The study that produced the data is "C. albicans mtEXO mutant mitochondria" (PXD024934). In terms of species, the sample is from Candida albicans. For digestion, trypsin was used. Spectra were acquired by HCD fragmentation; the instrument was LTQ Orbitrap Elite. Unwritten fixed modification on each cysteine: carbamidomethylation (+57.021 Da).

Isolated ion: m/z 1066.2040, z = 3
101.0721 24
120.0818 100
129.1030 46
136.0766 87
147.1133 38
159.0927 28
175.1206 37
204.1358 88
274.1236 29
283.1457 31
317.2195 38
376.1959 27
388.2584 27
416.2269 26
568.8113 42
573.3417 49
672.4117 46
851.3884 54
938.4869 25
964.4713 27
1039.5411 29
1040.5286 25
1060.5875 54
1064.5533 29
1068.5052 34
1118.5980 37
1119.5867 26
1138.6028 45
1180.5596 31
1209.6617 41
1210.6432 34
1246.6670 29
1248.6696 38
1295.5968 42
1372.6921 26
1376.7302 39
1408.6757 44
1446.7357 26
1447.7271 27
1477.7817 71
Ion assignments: 101.0721 = imm(Q), 120.0818 = imm(F), 129.1030 = y(1)-H2O, 136.0766 = imm(Y), 147.1133 = y(1), 204.1358 = y(2), 274.1236 = b(2), 317.2195 = y(3), 388.2584 = y(4), 573.3417 = y(6), 672.4117 = y(7), 1039.5411 = b(9), 1118.5980 = y(11), 1138.6028 = b(10), 1209.6617 = b(11), 1246.6670 = y(12), 1372.6921 = b(12)
Likeliest peptide: LCAEVRPNVVAYTDSFQQSDMIVNAAIGK
Certainty: 90%
Modifications: only the fixed ones
Monoisotopic mass: 3195.5693 Da
Explained intensity: 49%
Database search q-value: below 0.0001
Species: Candida albicans
Order taken from the database: L1-C2, A3-V9, T13-Q17, S19-I22, N24-A25